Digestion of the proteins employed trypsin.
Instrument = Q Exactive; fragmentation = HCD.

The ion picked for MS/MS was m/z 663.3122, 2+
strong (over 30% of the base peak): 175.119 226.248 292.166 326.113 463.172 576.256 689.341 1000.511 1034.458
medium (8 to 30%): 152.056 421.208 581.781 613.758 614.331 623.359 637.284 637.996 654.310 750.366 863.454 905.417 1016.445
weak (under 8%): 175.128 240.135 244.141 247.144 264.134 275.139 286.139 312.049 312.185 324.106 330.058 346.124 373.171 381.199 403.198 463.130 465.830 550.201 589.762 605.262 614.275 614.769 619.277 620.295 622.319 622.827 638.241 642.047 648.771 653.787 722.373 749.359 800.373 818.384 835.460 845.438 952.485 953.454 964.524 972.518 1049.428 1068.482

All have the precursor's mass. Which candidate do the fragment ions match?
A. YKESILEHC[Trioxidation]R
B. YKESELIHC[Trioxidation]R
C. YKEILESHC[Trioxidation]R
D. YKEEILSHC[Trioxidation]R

B - YKESELIHC[Trioxidation]R.

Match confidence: probable
Ion assignments: 175.119 = y_1+; 275.139 = b_2-NH3+; 292.166 = b_2+; 326.113 = y_2+; 346.124 = int ESE; 403.198 = b_3-H2O+; 421.208 = b_3+; 463.172 = y_3+; 576.256 = y_4+; 581.781 = y_9++; 619.277 = b_5-H2O+; 637.284 = b_5+; 654.310 = p-H2O++; 689.341 = y_5+; 722.373 = a_6+; 750.366 = b_6+; 800.373 = y_6-H2O+; 818.384 = y_6+; 835.460 = a_7+; 845.438 = b_7-H2O+; 863.454 = b_7+; 905.417 = y_7+; 972.518 = a_8+; 1000.511 = b_8+; 1016.445 = y_8-H2O+; 1034.458 = y_8+